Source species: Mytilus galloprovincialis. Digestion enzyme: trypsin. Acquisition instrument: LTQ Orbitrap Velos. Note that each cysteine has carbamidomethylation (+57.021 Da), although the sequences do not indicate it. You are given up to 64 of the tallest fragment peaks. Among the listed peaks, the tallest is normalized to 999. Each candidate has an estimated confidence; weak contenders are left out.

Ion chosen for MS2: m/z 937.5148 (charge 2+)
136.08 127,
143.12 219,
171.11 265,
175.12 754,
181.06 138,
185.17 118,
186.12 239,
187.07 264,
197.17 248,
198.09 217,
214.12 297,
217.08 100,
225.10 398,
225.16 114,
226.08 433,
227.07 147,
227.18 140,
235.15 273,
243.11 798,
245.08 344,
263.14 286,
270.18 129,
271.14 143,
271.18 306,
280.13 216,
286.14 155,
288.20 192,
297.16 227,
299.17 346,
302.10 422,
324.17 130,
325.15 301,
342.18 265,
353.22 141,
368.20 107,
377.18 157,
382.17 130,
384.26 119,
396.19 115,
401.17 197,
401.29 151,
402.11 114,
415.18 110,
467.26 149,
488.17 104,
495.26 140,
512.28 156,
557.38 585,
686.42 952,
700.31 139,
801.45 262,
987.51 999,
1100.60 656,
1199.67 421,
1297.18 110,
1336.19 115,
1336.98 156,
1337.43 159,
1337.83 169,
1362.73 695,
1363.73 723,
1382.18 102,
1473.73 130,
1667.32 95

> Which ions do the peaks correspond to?
y(1) +R at 175.12, y(2) +L at 288.20, y(3) +I at 401.29, y(5) +GV at 557.38, y(6) +E at 686.42, y(7) +D at 801.45, y(9) +GE at 987.51, y(10) +L at 1100.60, y(11) +V at 1199.67, y(12) +Y at 1362.73, b(2) +GI at 171.11, b(3) +Q at 299.17, b(5) +NV at 512.28, b(14) at 1473.73, y(3)-17 at 384.26, b(4)-17 at 396.19, b(5)-17 at 495.26, a(2) at 143.12, a(3) at 271.18, internal NV-28 at 186.12, internal GE at 187.07, internal NV at 214.12, internal ED-28 at 217.08, internal IL at 227.18, internal VY-28 at 235.15, internal QN at 243.11, internal ED at 245.08, internal VY at 263.14, internal VLG at 270.18, internal EGV at 286.14, internal GED at 302.10, internal QNV at 342.18, internal NVY at 377.18, internal DEGV at 401.17, internal LGED at 415.18, Y immonium at 136.08, y(12) 13C at 1363.73

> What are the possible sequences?
  GIQNVYVLGEDEGVILR (0.99)